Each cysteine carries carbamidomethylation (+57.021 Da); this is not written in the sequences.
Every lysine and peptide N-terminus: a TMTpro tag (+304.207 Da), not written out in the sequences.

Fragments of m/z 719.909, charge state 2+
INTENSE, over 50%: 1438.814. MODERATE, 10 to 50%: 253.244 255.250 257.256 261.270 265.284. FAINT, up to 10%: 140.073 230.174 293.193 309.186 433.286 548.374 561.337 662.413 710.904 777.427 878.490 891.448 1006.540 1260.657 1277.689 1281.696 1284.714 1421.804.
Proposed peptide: QQTDNPK
Match confidence: probable
Modified residues: only the fixed ones
Molecular formula: C49[13C]14H105N13[15N]4O20
Theoretical neutral mass: 1437.8073 Da
Intensity explained: 37%
Bond coverage: 4 of 6
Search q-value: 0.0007
Precursor neutral mass: 1437.803 Da
Peak identities:
y2+	548.374
b2+	561.337
y3+	662.413
parent-H2O++	710.904
y5+	878.490
b5+	891.448
y6+	1006.540
parent+	1438.814

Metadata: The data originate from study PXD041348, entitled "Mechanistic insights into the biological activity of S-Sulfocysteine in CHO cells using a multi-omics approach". This sample is of Cricetulus griseus origin. The sample: run type: fraction series; strain: CHO-K1 GS; material: cells; extract: tryptic peptides, high pH reversed-phase fraction; fraction: fraction 2. Proteolysis: trypsin. The peptides were measured on timsTOF Pro.